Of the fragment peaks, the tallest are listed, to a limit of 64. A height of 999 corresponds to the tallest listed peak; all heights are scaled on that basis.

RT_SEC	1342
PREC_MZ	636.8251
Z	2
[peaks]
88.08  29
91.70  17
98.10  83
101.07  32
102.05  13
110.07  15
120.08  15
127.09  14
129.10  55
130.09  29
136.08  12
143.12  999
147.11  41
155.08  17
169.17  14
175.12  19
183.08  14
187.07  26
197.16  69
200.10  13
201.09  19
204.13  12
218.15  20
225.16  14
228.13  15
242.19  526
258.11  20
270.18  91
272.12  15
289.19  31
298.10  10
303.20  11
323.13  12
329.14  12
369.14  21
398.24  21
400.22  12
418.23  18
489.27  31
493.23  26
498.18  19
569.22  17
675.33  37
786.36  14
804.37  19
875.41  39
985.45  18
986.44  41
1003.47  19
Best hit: (+57.02)-IVQAEGEAEAAK
Confidence: 70%
Next best: none found
Observed mass: 1271.636 Da
Interpreted peaks: a1 at 143.12, a2 at 242.19, b2 at 270.18, y1-H2O at 129.10, y10-NH3 at 986.44, y1 at 147.11, y9 at 875.41, y7 at 675.33, imm. Q at 101.07, y3 at 289.19, y5 at 489.27, y1-NH3 at 130.09, y10-H2O++ at 493.23, int(EG) at 187.07, b3 at 398.24, y2 at 218.15, int(AEG) at 258.11, int(AE) at 201.09, y8 at 804.37, y10 at 1003.47, y4 at 418.23, y10-H2O at 985.45, int(AEA) at 272.12, int(VQ) at 228.13, int(AE-H2O) at 183.08, y8-H2O at 786.36, int(QA) at 200.10, imm. E at 102.05, y4-H2O at 400.22, int(QAE) at 329.14

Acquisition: Digested with trypsin. Fragmentation mode: HCD.